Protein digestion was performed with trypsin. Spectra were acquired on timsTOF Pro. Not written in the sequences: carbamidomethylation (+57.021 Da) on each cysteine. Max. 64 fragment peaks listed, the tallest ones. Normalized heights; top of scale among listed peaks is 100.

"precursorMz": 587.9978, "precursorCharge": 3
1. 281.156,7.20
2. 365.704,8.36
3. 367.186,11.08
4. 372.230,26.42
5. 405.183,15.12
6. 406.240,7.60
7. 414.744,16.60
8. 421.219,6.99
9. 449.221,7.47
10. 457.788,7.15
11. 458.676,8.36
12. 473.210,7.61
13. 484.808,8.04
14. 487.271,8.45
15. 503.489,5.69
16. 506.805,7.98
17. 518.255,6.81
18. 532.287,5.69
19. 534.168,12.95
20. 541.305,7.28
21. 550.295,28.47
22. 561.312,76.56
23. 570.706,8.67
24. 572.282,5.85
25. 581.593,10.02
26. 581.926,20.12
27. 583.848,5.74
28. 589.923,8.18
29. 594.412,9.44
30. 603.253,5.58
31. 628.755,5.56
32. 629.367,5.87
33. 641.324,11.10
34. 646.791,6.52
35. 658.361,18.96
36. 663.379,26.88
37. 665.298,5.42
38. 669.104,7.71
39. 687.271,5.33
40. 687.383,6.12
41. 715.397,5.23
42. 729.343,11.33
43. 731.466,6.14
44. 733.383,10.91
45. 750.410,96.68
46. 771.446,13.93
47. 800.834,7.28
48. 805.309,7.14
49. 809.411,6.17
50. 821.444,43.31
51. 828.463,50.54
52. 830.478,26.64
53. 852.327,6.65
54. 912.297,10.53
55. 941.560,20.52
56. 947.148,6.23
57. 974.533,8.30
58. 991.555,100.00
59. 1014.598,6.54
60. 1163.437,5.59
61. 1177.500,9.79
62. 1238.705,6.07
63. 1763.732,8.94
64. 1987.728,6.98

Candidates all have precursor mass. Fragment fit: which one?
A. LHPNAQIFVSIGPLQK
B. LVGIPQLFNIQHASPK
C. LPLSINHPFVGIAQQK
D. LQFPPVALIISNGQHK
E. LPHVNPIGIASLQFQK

Result: E, LPHVNPIGIASLQFQK.

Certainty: 0.99
Fragment assignments: 281.156 = b5++, 414.744 = b8++, 487.271 = y9-H2O++, 506.805 = b10++, 532.287 = y4-H2O, 541.305 = b11-H2O++, 550.295 = y4, 561.312 = b5, 641.324 = b6-NH3, 658.361 = b6, 663.379 = y5, 733.383 = y6-NH3, 750.410 = y6, 771.446 = b7, 821.444 = y7, 828.463 = b8, 941.560 = b9, 974.533 = y9-NH3, 991.555 = y9